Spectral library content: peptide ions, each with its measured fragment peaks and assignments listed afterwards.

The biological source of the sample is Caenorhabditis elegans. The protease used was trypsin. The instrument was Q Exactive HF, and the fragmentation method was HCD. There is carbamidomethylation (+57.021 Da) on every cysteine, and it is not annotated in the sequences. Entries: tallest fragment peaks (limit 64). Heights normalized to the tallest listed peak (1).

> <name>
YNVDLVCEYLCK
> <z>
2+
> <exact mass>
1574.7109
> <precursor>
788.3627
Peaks
278.114 1.00 = b2
136.076 0.91 = immonium Y
872.363 0.38 = y6
307.144 0.35 = y2
1199.546 0.34 = y9
971.433 0.33 = y7
233.092 0.27
1084.517 0.20 = y8
261.087 0.19 = b2-NH3
420.227 0.18 = y3
583.291 0.16 = y4
1298.615 0.15 = y10
250.118 0.14 = a2
453.145 0.12 = internal-CEY
332.160 0.12
329.146 0.10 = internal-NVD
492.209 0.10 = b4
475.180 0.09 = b4-NH3
712.335 0.09 = y5
214.118 0.09 = internal-NV
186.124 0.09 = internal-NV-CO
147.113 0.09 = y1
328.188 0.08 = internal-VDL
129.102 0.08 = y1-H2O
377.183 0.07 = b3
389.150 0.05 = internal-VCE
290.080 0.05 = internal-CE
130.086 0.05 = y1-NH3
229.119 0.05 = internal-DL
585.372 0.05
442.230 0.05 = internal-NVDL
120.081 0.05
913.545 0.05
289.132 0.05 = y2-H2O
617.257 0.04
147.044 0.04
560.273 0.04
588.272 0.04 = b5-NH3
780.321 0.04
143.118 0.04
577.299 0.04 = a5
605.295 0.04 = b5
119.049 0.04
566.227 0.02 = internal-CEYL
133.043 0.02 = immonium C(cam)
1412.665 0.02 = y11
169.097 0.02
403.199 0.02 = y3-NH3
228.746 0.02
130.065 0.02
665.294 0.02
552.213 0.02 = internal-VCEY
1127.610 0.02
360.157 0.02 = b3-NH3
318.178 0.02
201.123 0.02 = internal-DL-CO
215.103 0.02 = internal-VD
274.122 0.02 = internal-LC
641.332 0.02
191.081 0.02
312.118 0.02
799.509 0.02
249.159 0.01
251.103 0.01
//
Est. probability: 99%

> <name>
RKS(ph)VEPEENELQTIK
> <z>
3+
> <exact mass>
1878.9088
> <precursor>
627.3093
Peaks
582.334 1.00 = b5-H3PO4
227.103 0.68 = internal-EP
845.475 0.65 = y7
680.315 0.62 = b5
147.113 0.56 = y1
974.516 0.46 = y8
228.637 0.29
199.108 0.26 = internal-EP-CO
600.808 0.24 = y10++
731.438 0.20 = y6
130.087 0.20 = y1-NH3
340.200 0.19 = b6-H3PO4++
356.148 0.18 = internal-EPE
602.377 0.17
453.705 0.17 = b7++
453.295 0.17 = b4-H3PO4
396.236 0.15
361.245 0.15 = y3
197.127 0.15
259.745 0.14
//
Est. probability: 99%

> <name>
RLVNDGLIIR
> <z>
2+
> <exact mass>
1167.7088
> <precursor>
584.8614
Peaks
86.097 1.00 = immonium L/I
129.102 0.66
175.119 0.54 = y1
576.352 0.51 = p-NH3++
571.393 0.34 = y5
598.331 0.33 = b5
120.081 0.31
84.081 0.31
661.349 0.22
110.071 0.20
881.521 0.20 = b8
200.103 0.18
147.113 0.16
218.150 0.16
768.433 0.15 = b7
101.071 0.14
548.268 0.14
271.176 0.13 = y2-NH3
136.076 0.13
157.109 0.08 = y1-H2O
130.086 0.08
410.205 0.08
299.169 0.07
84.045 0.07
966.617 0.07
1012.613 0.07 = y9
282.146 0.07
276.166 0.07
86.091 0.07
581.303 0.07 = b5-NH3
183.113 0.07
112.087 0.07 = immonium R-NH3
721.344 0.06
199.181 0.06
800.459 0.05 = y7
88.039 0.05 = immonium D
217.133 0.05
899.527 0.05 = y8
209.103 0.05
175.087 0.05
183.150 0.05
102.055 0.05
388.258 0.05
87.055 0.04 = immonium N
211.145 0.04
200.140 0.04
//
Est. probability: 99%